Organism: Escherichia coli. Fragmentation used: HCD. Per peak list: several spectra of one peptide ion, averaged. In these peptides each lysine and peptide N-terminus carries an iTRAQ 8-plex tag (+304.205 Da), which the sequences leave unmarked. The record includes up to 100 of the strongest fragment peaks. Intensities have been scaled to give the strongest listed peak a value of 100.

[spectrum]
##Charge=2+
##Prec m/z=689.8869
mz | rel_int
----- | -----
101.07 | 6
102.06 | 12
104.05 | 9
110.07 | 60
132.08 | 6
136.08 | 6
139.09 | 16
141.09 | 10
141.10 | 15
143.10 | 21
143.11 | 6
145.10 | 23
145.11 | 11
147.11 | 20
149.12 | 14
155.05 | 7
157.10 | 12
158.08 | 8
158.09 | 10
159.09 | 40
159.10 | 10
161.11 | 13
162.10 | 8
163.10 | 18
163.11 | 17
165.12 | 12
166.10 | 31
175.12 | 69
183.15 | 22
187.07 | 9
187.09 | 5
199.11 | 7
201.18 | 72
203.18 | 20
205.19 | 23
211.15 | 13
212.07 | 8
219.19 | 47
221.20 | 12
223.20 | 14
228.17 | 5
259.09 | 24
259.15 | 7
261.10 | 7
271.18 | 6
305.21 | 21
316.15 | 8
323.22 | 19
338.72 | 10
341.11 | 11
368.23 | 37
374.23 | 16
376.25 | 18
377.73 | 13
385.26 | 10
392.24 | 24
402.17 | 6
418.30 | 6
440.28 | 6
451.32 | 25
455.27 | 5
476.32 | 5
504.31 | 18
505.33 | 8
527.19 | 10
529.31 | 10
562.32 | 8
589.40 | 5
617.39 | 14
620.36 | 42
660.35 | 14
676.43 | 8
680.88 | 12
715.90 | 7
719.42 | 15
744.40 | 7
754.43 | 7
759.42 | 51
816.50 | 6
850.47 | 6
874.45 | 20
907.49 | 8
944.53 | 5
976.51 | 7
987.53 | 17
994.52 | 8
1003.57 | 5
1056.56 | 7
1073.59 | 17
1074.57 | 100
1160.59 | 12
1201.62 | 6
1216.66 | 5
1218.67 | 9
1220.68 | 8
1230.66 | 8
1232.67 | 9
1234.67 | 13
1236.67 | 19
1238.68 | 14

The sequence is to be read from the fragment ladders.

Precursor: m/z 689.8869; charge: 2+; neutral mass: 1377.759 Da.

y ions in order from the C-terminus, measured from water plus a proton (19.018):
y1 175.12: +156.10 = R
y3 385.26: +210.14 = a gap, perhaps L/I + P
y5 529.31: +144.05 = a gap, perhaps G + S
y6 660.35: +131.04 = M
y7 759.42: +99.07 = V
y8 874.45: +115.03 = D
y9 987.53: +113.08 = L/I
Last y ion to whole peptide (MH+): 391.24 = S with the terminal +304.21

b series (read from the N-terminus; start 1.007, a proton):
b1 392.24: +391.23 = S with the terminal +304.21
b2 505.33: +113.09 = L/I
b3 620.36: +115.03 = D
b4 719.42: +99.06 = V
b5 850.47: +131.05 = M
b6 907.49: +57.02 = G
b7 994.52: +87.03 = S
Gap between the last b ion and the whole peptide (MH+, less water): 366.24 = residues left unassigned

That gives SLDVMGS(210.14 Da)R; these steps do not settle the rest. L stands for leucine or isoleucine, which have the same mass.

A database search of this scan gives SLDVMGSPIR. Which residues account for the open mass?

The gap of 210.14 is PI, calculated 210.137.
Peptide mass: 1377.759 Da (calculated).

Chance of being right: 99%
Identified fragments: 104.05 imm(M), 158.09 y1-NH3+, 175.12 y1+, 271.18 y2-NH3+, 305.21 whole tag, 368.23 y3-NH3+, 385.26 y3+, 392.24 b1+, 455.27 y4-NH3+, 505.33 b2+, 529.31 y5+, 620.36 b3+, 660.35 y6+, 680.88 p-H2O++, 719.42 b4+, 759.42 y7+, 850.47 b5+, 874.45 y8+, 907.49 b6+, 976.51 b7-H2O+, 987.53 y9+, 994.52 b7+